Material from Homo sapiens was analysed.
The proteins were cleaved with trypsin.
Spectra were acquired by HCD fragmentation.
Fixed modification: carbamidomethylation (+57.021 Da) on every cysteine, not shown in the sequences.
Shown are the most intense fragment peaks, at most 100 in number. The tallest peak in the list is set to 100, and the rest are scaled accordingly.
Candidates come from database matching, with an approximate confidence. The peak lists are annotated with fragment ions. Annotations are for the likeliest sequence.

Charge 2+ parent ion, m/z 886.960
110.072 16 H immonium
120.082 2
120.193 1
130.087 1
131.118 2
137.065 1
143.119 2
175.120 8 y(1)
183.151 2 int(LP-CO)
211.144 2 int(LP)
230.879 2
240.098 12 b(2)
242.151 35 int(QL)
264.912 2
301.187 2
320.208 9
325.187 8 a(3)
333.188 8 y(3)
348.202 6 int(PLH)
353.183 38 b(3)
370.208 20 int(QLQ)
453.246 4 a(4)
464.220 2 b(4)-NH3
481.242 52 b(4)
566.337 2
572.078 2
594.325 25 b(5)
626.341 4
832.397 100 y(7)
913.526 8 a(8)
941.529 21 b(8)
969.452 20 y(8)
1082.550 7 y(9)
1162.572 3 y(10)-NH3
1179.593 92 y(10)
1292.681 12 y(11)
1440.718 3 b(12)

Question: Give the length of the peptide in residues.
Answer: The peptide has 15 residues.

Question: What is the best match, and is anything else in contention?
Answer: [Gln->pyro-Glu]-QQLQLPLHPSWEASR [99%]

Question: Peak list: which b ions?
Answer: b2, b3, b4, b5, b8 and b12.

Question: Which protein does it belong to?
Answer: Serum response factor-binding protein 1 (SRFBP1, Q8NEF9), residues 394 to 408.

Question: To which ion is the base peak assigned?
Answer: At m/z 832.397 the ion is y(7), which denotes the last 7 residues (PSWEASR), charge 1+.

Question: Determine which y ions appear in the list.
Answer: y1, y3, y7, y8, y9, y10 and y11.